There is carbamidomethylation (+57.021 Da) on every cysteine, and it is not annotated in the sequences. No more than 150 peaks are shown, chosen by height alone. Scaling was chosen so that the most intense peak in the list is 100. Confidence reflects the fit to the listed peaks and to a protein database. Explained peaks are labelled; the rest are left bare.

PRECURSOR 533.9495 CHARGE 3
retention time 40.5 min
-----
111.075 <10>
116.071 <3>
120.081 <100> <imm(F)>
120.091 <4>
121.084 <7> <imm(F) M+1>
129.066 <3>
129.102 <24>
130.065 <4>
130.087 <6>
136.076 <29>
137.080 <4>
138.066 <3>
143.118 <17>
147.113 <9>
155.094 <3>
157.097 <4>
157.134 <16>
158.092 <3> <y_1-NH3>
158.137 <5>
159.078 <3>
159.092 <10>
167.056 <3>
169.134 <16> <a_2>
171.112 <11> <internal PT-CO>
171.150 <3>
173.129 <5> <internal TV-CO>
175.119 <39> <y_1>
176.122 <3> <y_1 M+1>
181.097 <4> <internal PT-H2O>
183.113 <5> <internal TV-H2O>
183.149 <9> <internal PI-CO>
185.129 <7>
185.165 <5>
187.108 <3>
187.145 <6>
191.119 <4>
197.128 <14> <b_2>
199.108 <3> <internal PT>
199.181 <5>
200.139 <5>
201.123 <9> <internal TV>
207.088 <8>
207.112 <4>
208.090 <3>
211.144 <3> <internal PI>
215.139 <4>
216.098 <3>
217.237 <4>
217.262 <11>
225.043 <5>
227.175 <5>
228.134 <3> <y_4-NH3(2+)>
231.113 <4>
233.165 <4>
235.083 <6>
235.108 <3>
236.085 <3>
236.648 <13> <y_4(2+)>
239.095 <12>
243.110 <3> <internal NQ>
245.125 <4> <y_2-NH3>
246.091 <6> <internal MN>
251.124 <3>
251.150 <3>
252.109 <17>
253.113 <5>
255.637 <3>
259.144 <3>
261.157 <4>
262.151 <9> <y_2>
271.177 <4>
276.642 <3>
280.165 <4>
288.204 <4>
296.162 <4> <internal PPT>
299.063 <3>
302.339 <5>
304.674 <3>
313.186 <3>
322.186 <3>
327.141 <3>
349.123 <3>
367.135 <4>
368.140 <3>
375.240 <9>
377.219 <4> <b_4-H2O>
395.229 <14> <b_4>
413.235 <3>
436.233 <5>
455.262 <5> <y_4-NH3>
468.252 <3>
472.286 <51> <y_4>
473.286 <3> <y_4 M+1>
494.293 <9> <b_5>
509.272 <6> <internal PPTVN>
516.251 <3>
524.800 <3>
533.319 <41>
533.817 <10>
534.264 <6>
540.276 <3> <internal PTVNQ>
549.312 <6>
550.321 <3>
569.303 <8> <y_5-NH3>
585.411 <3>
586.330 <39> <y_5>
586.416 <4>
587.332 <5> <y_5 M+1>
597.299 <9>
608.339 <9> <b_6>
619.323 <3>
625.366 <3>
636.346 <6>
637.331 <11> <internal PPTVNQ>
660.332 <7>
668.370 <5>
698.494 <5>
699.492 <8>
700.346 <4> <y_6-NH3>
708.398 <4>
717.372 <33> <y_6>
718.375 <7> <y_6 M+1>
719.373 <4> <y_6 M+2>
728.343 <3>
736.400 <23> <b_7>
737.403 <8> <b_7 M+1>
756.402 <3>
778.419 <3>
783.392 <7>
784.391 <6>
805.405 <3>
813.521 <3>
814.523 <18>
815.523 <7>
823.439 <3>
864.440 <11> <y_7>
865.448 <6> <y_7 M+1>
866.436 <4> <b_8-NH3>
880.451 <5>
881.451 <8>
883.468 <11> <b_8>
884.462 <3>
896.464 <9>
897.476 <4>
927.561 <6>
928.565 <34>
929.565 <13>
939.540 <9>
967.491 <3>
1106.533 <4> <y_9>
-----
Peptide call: VPPTVNQFMNPISR
Confidence: 99%
Molecular formula: C71H114N20O20S | Theoretical neutral mass: 1598.8239 Da | Share of listed intensity explained: 46% | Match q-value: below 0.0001 | Protein: 60S ribosomal protein L7a (QR46_2865, A0A132NTZ9) | Protein positions: 53-66 | Taxon: Giardia duodenalis | Neutral mass: 1598.827 Da
Another precursor seems to contribute: HNDLLAILR (2+), giving 252.109 [b_2], 288.204 [y_2], 367.135 [b_3], 585.411 [y_5], 698.494 [y_6], 813.521 [y_7], 927.561 [y_8]

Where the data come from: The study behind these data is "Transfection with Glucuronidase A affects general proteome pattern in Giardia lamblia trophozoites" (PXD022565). The sample was prepared from Giardia duodenalis assemblage B. The sample: strain: WBC6; material: trophozoites; genotype: wild type (untransfected); medium: modified TYI-S-33. Digested with trypsin. Acquisition details: instrument Q Exactive HF, fragmentation HCD.